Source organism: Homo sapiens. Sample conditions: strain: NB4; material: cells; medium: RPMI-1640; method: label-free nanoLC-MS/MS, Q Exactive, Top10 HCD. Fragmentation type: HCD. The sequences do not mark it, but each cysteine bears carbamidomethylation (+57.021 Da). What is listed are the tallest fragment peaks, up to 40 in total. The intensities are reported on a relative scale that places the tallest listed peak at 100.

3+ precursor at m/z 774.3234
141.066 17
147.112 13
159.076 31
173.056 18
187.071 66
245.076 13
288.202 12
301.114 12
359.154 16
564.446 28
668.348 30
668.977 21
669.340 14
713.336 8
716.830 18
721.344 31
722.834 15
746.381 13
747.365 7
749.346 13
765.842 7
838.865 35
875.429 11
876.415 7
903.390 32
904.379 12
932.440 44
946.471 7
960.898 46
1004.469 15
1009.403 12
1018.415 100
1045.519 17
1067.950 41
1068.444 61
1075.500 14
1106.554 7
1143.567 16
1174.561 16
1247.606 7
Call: GEVDDEEDEEELGEEERGQK
Est. probability: 0.99
PTMs: none; Calculated mass: 2319.9463 Da; Matched intensity: 63%; Bond coverage: 12 of 19; From protein: Acidic leucine-rich nuclear phosphoprotein 32 family member A (ANP32A, P39687); Residues: 217-236; Protein's organism: Homo sapiens
Peaks accounted for:
141.066 17 none
147.112 13 y1
159.076 31 a2
173.056 18 none
187.071 66 b2
245.076 13 int DE
288.202 12 none
301.114 12 none
359.154 16 none
564.446 28 none
668.348 30 none
668.977 21 none
669.340 14 none
713.336 8 none
716.830 18 y12^2
721.344 31 none
722.834 15 none
746.381 13 y6
747.365 7 none
749.346 13 none
765.842 7 none
838.865 35 y14^2
875.429 11 y7
876.415 7 none
903.390 32 y15^2
904.379 12 none
932.440 44 y8
946.471 7 none
960.898 46 y16^2
1004.469 15 none
1009.403 12 y17-H2O^2
1018.415 100 y17^2
1045.519 17 y9
1067.950 41 y18^2
1068.444 61 y18^2 M+1
1075.500 14 none
1106.554 7 none
1143.567 16 none
1174.561 16 y10
1247.606 7 none